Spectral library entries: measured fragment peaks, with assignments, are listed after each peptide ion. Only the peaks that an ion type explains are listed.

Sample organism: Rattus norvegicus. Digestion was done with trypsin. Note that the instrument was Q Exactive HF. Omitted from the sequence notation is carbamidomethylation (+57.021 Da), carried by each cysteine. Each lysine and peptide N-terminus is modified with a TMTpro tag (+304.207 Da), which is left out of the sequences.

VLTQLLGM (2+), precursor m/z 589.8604
150.058 [109] [y1] / 171.113 [39] [int LG] / 199.181 [42] [int LL-CO] / 207.080 [100] [y2] / 212.103 [60] [int TQ-H2O] / 227.176 [25] [int LL]
230.114 [44] [int TQ] / 305.215 [53] [whole tag] / 320.164 [22] [y3] / 376.288 [43] [a1] / 404.283 [299] [b1] / 517.367 [357] [b2]
600.405 [514] [b3-H2O] / 618.415 [279] [b3] / 718.479 [108] [a4] / 728.463 [293] [b4-H2O] / 746.474 [999] [b4] / 831.563 [59] [a5]
859.558 [290] [b5]
Certainty: 99%